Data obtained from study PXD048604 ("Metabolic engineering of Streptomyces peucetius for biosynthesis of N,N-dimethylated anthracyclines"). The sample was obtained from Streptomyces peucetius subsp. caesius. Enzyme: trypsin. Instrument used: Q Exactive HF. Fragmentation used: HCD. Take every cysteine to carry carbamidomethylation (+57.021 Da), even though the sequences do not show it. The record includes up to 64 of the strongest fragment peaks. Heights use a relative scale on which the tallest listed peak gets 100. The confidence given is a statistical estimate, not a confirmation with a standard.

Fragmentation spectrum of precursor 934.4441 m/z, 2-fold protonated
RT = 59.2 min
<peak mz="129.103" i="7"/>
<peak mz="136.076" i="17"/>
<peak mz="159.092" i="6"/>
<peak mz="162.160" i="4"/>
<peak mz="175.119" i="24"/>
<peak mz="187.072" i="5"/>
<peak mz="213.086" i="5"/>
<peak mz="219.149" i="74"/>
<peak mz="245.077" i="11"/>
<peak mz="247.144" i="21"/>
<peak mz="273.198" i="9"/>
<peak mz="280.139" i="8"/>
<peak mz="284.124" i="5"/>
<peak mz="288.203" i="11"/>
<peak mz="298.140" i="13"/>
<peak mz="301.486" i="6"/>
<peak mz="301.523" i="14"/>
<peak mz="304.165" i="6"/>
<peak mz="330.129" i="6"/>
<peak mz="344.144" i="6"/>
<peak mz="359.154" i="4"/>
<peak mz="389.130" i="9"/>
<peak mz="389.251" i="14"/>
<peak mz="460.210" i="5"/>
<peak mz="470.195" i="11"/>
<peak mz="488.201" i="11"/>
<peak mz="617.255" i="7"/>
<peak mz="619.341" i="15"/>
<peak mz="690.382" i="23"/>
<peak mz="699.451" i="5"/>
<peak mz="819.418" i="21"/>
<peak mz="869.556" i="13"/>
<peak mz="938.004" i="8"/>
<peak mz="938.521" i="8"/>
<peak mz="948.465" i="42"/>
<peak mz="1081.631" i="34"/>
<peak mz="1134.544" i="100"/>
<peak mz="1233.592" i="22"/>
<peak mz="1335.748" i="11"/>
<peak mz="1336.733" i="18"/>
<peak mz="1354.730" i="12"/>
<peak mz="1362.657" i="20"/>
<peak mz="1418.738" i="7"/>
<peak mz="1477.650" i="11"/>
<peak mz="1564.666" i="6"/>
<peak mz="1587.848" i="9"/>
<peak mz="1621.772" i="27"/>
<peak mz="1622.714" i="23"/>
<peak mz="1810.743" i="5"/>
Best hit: FVGSDEVWEEATETLR
P(correct): 0.99
Other candidates: none
Elemental formula: C82H122N20O30
Mass error: +5.4 ppm
Share of listed intensity explained: 55%
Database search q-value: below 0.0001
Precursor neutral mass: 1866.874 Da
Residues the ladder does not order: F1-V2, S4-D5, E6-V7, T12-E13
Ions assigned: immonium W 159.092, y_1 175.119, a_2 219.149, internal DE 245.077, b_2 247.144, y_2 288.203, b_3 304.165, internal EEA 330.129, internal DEV 344.144, internal VGSD 359.154, internal GSDE 389.130, y_3 389.251, b_6-H2O 617.255, y_5 619.341, y_6 690.382, y_7 819.418, y_8 948.465, y_9 1134.544, y_11 1362.657
Looks chimeric with: DGLGTAGTDPDGILQVAIR (2+), giving y_6 699.451, y_8 869.556, y_10 1081.631, y_13 1354.730